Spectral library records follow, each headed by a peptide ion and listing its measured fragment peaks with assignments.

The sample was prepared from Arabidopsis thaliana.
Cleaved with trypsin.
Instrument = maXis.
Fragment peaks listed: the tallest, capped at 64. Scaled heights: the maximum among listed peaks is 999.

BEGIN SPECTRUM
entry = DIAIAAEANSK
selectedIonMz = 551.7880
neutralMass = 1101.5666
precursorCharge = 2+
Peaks
201.126 / 107 <a2>
226.116 / 132
229.120 / 199 <b2>
242.152 / 102
245.075 / 97
260.087 / 96
268.168 / 108
288.203 / 94
291.162 / 154
300.157 / 571 <b3>
303.163 / 113
319.171 / 104
326.171 / 112
348.188 / 107 <y3>
374.193 / 109
378.197 / 288
385.198 / 133
386.159 / 94
411.188 / 255
411.222 / 125
413.235 / 127 <b4>
419.224 / 162 <y4>
441.221 / 146
470.227 / 103
473.292 / 104
479.231 / 96
496.267 / 110
507.281 / 109
512.233 / 141
524.273 / 104
530.266 / 98 <y5-H2O>
531.241 / 98 <y5-NH3>
533.218 / 110
535.250 / 102
538.292 / 99
543.759 / 128
544.300 / 117
548.267 / 168 <y5>
554.264 / 101
580.278 / 369
582.264 / 95
608.267 / 97
618.286 / 105
619.305 / 375 <y6>
634.367 / 97
641.339 / 110
648.349 / 110
651.334 / 98
662.288 / 111
674.328 / 103
690.343 / 999 <y7>
693.357 / 262
728.419 / 122
777.374 / 142
803.426 / 339 <y8>
827.445 / 121
840.427 / 118
844.507 / 132
857.449 / 117 <y9-NH3>
874.460 / 479 <y9>
879.415 / 165
891.414 / 113
921.490 / 152
956.392 / 180
END SPECTRUM
Confidence in the match: 99%

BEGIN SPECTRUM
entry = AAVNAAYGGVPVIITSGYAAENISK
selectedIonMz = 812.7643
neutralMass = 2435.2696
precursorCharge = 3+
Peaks
246.144 / 214
252.135 / 269
270.144 / 166
310.213 / 215 <internal PVI>
339.165 / 90 <b4-NH3>
347.191 / 138
359.193 / 95 <internal ITSG>
383.228 / 122
399.197 / 104
410.202 / 141 <b5-NH3>
427.232 / 231 <b5>
461.271 / 159 <y4>
470.266 / 133
481.242 / 128 <b6-NH3>
486.250 / 169
498.265 / 436 <b6>
515.283 / 679
536.299 / 120
547.311 / 119
590.317 / 208 <y5>
592.327 / 418
602.315 / 245
621.407 / 378
632.841 / 93
633.345 / 148
644.307 / 151 <b7-NH3>
648.870 / 172
661.349 / 697 <y6>
674.363 / 145
674.861 / 186 <y13-H2O++>
683.866 / 238 <y13++>
686.377 / 112
690.389 / 92
695.406 / 103
699.391 / 176
718.344 / 93 <b8>
732.389 / 577 <y7>
738.341 / 223
739.906 / 246
775.371 / 177 <b9>
781.926 / 243 <y15++>
797.423 / 246
808.486 / 135
846.442 / 93 <a10>
857.415 / 177 <b10-NH3>
874.442 / 860 <b10>
895.455 / 466 <y8>
900.509 / 131
911.959 / 459
952.476 / 999 <y9>
954.495 / 113
969.003 / 113
1034.027 / 131
1039.504 / 702 <y10>
1052.618 / 160
1070.560 / 409 <b12>
1090.567 / 138
1122.547 / 99 <y11-H2O>
1140.551 / 729 <y11>
1147.105 / 118
1183.647 / 296 <b13>
1253.642 / 301 <y12>
1366.725 / 90 <y13>
1562.845 / 101 <y15>
END SPECTRUM
Confidence in the match: 99%

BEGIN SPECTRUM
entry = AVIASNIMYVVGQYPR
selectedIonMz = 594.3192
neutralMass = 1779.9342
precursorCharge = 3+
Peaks
233.165 / 153
234.144 / 117
242.151 / 130
267.116 / 128
284.196 / 140 <b3>
285.138 / 218
297.091 / 175
355.232 / 201 <b4>
358.207 / 139
385.203 / 144
398.218 / 289
405.212 / 335
418.220 / 155
435.232 / 116 <y3>
437.182 / 116
455.287 / 128
469.265 / 121
471.300 / 137
475.768 / 129
490.297 / 440
513.234 / 132
517.241 / 120
517.294 / 139
541.779 / 182
548.279 / 136
560.354 / 179
561.303 / 127
561.331 / 532
563.296 / 143 <y4>
566.298 / 137
591.254 / 121
592.301 / 135
596.278 / 133
598.304 / 117
603.287 / 143 <y5-NH3>
617.344 / 131
620.315 / 999 <y5>
662.384 / 301
669.392 / 294 <b7>
675.354 / 135
680.315 / 125
687.345 / 157
697.330 / 292
705.885 / 191
713.382 / 158
714.474 / 221
714.893 / 148
719.383 / 889 <y6>
725.366 / 125
760.425 / 128
761.901 / 122
765.878 / 121
770.266 / 220
794.386 / 201
818.450 / 514 <y7>
847.426 / 148
862.484 / 191
942.458 / 277
956.354 / 157
961.548 / 117
975.576 / 300
979.471 / 214
981.515 / 516 <y8>
1112.558 / 301 <y9>
END SPECTRUM
Confidence in the match: 99%

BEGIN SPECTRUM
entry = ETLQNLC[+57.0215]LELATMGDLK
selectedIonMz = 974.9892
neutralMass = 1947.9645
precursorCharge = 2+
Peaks
339.169 / 100
343.196 / 111 <internal TLQ>
390.157 / 100
410.235 / 96
426.228 / 82
432.245 / 506 <y4>
472.239 / 183 <b4>
478.225 / 84
516.230 / 95
540.270 / 79
558.355 / 85
563.278 / 87 <y5>
569.259 / 201 <b5-NH3>
569.276 / 131
571.304 / 105
585.284 / 110
614.284 / 92
636.345 / 230
646.319 / 122 <y6-H2O>
664.331 / 257 <y6>
666.327 / 125
681.357 / 514 <b6-H2O>
699.367 / 284 <b6>
711.315 / 96
735.368 / 394 <y7>
735.909 / 67
786.391 / 90
795.377 / 116
803.403 / 98 <y14++>
810.328 / 89
818.398 / 91
843.425 / 112
848.446 / 605 <y8>
854.404 / 89
856.398 / 94
859.956 / 139 <y15++>
864.450 / 100
869.945 / 85
877.428 / 87
897.364 / 123
937.441 / 57
958.482 / 106
960.485 / 140
965.986 / 122 <precursor-H2O++>
968.943 / 127
970.493 / 103
972.514 / 131
972.582 / 81
977.450 / 76
977.490 / 333 <y9>
978.507 / 421
978.992 / 110
979.462 / 122
995.511 / 85
1066.481 / 88
1069.541 / 104
1085.498 / 94
1090.579 / 381 <y10>
1250.613 / 999 <y11>
1342.620 / 193
1363.698 / 296 <y12>
1477.711 / 154
1477.735 / 147 <y13>
1600.832 / 101
END SPECTRUM
Confidence in the match: 99%